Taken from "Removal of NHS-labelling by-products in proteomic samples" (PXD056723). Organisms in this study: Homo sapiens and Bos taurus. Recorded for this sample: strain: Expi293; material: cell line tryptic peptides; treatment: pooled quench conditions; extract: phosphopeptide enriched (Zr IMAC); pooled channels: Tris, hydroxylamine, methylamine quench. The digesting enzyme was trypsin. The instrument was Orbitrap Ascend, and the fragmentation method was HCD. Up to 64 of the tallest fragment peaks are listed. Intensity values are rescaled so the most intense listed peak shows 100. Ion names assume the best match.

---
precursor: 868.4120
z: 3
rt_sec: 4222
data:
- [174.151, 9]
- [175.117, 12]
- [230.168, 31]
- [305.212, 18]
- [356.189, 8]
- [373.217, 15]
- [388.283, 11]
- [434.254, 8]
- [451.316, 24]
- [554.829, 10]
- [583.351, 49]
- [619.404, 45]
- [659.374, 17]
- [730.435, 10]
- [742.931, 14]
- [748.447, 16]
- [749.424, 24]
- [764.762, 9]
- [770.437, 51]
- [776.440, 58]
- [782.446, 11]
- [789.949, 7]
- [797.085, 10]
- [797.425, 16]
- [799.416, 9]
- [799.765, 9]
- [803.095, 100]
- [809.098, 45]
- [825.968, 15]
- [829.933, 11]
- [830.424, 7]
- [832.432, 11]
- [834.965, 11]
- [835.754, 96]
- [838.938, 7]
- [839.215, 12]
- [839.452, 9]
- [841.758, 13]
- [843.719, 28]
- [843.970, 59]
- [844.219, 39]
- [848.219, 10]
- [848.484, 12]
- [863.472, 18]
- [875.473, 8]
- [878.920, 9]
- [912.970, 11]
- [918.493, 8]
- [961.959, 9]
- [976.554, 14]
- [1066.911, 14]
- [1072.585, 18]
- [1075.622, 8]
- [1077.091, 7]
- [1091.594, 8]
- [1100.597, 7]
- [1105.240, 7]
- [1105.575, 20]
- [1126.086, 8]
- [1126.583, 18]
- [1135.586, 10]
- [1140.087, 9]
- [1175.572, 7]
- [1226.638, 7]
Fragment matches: {"y1 +R": 175.12, "y3 +PT": 373.22, "y5 +PL": 583.35, "b1 +[TMTpro]-E": 434.25, "b12^2+": 878.92, "y3-NH3": 356.19, "y7-H3PO4": 749.42, "y8-H3PO4": 848.48, "y14-H3PO4^2+": 742.93, "b3-H3PO4": 659.37, "b12-H3PO4^2+": 829.93, "b14-H3PO4^2+": 961.96, "precursor-H3PO4^3+": 835.75, "cleaved tag": 305.21}
Shortlist: {"[TMTpro]-ERS[Phospho]PS[Phospho]PLRGNVVPS[Phospho]PLPTR": "90%"}
PTMs: a TMTpro tag on the N-terminus, phosphorylation on S3, phosphorylation on S5 and phosphorylation on S14; Formula: C97[13C]7H179N30[15N]2O39P3; Monoisotopic mass: 2602.2396 Da; Explained intensity: 25%; Protein match: Calcium-regulated heat-stable protein 1 (CARHSP1, Q9Y2V2); Taxon: Homo sapiens; Measured neutral mass: 2602.214 Da; Order not fixed by the main ion series: R2-V12, P13-S14, P15-L16, P17-T18